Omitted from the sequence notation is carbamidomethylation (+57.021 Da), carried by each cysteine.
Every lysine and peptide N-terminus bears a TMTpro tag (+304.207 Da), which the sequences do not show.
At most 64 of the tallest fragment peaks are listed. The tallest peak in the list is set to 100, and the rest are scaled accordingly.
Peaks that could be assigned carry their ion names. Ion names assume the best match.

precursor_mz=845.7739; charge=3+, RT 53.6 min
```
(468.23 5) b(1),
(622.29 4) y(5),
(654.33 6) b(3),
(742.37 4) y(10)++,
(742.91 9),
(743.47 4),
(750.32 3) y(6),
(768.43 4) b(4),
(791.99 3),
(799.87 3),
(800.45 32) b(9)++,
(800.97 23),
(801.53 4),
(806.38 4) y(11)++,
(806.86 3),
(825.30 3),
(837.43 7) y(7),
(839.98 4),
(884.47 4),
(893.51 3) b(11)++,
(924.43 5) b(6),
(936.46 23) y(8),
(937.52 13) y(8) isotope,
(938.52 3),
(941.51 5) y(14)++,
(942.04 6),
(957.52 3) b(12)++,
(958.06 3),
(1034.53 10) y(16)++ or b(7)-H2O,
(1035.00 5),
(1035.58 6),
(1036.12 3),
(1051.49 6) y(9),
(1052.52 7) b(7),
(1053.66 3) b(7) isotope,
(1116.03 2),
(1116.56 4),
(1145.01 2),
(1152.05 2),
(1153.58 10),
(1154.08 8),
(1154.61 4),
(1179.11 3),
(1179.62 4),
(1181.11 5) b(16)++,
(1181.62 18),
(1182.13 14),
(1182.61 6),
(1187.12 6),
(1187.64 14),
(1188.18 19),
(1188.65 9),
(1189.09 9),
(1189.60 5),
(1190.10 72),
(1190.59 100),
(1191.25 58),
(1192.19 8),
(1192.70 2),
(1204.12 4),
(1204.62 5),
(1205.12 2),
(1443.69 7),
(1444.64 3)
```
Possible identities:
- YGENGVQKDVSQSSICR	almost certain
Error: -1.8 ppm
Backbone bonds with an ion: 11 of 16
Protein: Semenogelin II (A0A5F8AN13)
Position in protein: 414-430
Species: Macaca mulatta
Neutral mass: 2534.300 Da
Termini: one end was not made by the enzyme

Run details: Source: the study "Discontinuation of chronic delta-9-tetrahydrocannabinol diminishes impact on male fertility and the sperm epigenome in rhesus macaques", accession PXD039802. The sample originates from Macaca mulatta. Recorded for this sample: run type: fraction series; material: seminal fluid; mixed conditions: pre-THC, moderate THC, heavy THC and post-discontinuation samples plus pooled reference. Enzyme used for proteolysis: trypsin. The mass spectrometer used for acquisition was Orbitrap Fusion. Fragment m/z values are accurate only to about 0.5.